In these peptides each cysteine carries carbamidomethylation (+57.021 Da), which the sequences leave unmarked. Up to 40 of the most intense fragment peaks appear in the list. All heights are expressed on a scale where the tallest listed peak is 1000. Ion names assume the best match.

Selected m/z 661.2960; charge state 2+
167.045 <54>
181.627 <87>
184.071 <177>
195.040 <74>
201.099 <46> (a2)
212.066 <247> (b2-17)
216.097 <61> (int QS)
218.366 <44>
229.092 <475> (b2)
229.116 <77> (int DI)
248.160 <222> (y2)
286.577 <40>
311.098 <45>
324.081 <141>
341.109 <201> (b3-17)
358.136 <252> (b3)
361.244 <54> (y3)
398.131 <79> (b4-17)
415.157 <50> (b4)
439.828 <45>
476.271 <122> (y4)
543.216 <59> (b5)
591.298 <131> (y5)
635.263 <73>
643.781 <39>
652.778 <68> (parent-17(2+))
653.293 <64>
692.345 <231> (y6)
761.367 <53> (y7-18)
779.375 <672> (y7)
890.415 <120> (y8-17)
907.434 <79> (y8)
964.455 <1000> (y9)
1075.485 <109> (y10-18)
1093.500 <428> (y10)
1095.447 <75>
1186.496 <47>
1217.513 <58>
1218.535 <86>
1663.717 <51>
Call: NNEGQSTDDITK
Estimated confidence: very strong
Calculated monoisotopic mass: 1320.5794 Da | Intensity explained: 80% | Bond coverage: 9 of 11 | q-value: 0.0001 | From protein: Cell division control protein 73 (CDC73, Q06697) | Order not fixed by the main ion series: T11-K12

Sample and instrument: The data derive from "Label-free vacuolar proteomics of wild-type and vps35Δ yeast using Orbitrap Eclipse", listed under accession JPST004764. Taxonomy: Saccharomyces cerevisiae. The study asks which proteins, especially retromer cargoes, accumulate in the vacuole when the retromer subunit Vps35 is missing. Vacuoles were isolated from wild-type and vps35 deletion budding yeast grown to stationary phase and compared by label-free proteomics. Sample details: strain: BY4741; material: isolated vacuoles; genotype: vps35 deletion; time: stationary phase. enzyme=trypsin. Fragmentation: HCD; instrument: Orbitrap Eclipse.